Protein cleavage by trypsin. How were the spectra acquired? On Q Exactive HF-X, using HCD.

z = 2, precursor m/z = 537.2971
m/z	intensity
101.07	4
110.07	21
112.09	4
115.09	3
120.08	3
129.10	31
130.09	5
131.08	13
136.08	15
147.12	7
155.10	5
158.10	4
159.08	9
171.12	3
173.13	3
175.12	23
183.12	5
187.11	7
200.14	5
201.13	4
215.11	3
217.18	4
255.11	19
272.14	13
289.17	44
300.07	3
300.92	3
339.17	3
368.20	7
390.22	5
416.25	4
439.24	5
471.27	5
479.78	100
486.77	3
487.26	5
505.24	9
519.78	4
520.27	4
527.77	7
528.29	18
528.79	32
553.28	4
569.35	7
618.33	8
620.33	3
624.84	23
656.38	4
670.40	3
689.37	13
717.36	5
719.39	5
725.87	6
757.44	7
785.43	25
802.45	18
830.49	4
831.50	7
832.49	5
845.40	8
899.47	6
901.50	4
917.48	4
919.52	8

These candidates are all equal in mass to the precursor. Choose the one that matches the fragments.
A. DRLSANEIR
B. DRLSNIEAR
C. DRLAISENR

Result: C, DRLAISENR.

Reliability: 0.99
Peak identities: 112.09 [imm(R-NH3)], 158.10 [y1-NH3], 173.13 [internal-IS-CO], 175.12 [y1], 183.12 [internal-IS-H2O], 201.13 [internal-IS], 255.11 [b2-NH3], 272.14 [b2], 289.17 [y2], 368.20 [b3-NH3], 439.24 [b4-NH3], 471.27 [y8-NH3++], 479.78 [y8++], 505.24 [y4], 528.29 [precursor-H2O++], 528.79 [precursor-NH3++], 569.35 [b5], 618.33 [y5], 656.38 [b6], 689.37 [y6], 757.44 [a7], 785.43 [b7], 802.45 [y7], 899.47 [b8]